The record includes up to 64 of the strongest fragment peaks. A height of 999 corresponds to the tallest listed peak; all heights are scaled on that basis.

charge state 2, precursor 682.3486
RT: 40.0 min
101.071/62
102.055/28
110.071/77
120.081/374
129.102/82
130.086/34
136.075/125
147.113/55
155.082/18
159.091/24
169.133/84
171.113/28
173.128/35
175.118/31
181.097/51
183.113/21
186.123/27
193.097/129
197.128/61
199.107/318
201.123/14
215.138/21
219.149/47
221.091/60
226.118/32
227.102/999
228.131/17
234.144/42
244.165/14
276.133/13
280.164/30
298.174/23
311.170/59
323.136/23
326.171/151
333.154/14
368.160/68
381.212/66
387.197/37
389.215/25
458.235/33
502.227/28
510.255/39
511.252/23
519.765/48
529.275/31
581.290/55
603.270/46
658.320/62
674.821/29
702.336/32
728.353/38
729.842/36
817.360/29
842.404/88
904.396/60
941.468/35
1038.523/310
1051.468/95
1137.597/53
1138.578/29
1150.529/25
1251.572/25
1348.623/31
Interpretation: PEVPVNFAEFSK (99%)
Precursor mass error: +0.5 ppm
Share of listed intensity explained: 68%
Bond coverage: 10 of 11
From protein: High mobility group protein B3 (HMGB3, O15347)
Location: 32-43
Organism: Homo sapiens
Observed mass: 1362.683 Da
Explained peaks:
- imm E, 102.055
- imm F, 120.081
- y1-H2O, 129.102
- y1-NH3, 130.086
- y1, 147.113
- int(VP-CO), 169.133
- int(VP), 197.128
- a2, 199.107
- b2, 227.102
- y2, 234.144
- a3, 298.174
- int(PVN), 311.170
- b3, 326.171
- int(NFA), 333.154
- y3, 381.212
- int(PVNF), 458.235
- y4, 510.255
- y9-NH3++, 511.252
- y9++, 519.765
- int(PVNFA), 529.275
- y5, 581.290
- int(PVNFAE), 658.320
- y6, 728.353
- y7, 842.404
- y8, 941.468
- y9, 1038.523
- y10, 1137.597

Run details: The sample is from Homo sapiens. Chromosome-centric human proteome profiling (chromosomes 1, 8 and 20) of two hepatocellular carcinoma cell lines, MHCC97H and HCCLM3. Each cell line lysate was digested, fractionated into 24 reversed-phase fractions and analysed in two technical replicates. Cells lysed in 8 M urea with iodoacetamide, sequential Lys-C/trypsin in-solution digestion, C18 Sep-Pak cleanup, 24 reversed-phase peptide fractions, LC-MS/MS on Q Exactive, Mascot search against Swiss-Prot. Recorded for this sample: run type: fraction series; strain: HCCLM3; material: cells; health: hepatocellular carcinoma; method: Q Exactive, data-dependent LC-MS/MS. Fragmentation by HCD.